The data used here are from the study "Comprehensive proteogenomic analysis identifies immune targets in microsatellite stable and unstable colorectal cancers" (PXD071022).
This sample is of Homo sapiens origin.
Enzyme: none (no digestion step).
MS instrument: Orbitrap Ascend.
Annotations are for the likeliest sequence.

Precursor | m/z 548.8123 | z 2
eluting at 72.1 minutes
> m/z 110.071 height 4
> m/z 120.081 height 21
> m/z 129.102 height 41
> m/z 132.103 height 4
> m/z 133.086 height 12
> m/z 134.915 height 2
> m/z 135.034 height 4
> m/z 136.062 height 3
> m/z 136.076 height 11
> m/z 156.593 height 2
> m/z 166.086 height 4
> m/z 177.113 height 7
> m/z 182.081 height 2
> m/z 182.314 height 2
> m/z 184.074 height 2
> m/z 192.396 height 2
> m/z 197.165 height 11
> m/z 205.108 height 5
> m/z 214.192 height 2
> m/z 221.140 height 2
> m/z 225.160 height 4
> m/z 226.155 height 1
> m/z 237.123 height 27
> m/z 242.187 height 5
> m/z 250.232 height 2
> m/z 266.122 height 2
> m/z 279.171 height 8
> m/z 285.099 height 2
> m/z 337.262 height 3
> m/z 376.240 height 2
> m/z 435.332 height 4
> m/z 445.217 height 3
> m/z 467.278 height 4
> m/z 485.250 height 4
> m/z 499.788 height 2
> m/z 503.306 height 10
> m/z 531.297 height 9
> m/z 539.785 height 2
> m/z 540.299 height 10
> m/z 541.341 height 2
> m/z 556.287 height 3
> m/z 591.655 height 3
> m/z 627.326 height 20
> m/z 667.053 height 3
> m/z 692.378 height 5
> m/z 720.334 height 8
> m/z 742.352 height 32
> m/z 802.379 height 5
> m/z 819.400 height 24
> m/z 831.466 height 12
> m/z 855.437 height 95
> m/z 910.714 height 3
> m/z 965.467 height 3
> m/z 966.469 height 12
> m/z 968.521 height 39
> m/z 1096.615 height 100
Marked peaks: y1 182.081, y3 485.250, y4 556.287, y5 627.326, y6 742.352, y7 855.437, y8 968.521, b2 242.187, b5 541.341, b2-17 225.160, b3-18 337.262, a2 214.192, precursor-17^2 540.299, precursor 1096.615, Imm-F 120.081, Imm-Y 136.076
Possible sequences:
1. KILDAAFRY - 98%
PTMs: none
Formula: C52H81N13O13
Monoisotopic mass: 1095.6077 Da
Explained intensity: 57%
Bond coverage: 7 of 8
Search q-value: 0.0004
From protein: Leucine-rich repeat-containing protein 31 (LRRC31, Q6UY01)
Location: 272-280
Species: Homo sapiens
Observed mass: 1095.610 Da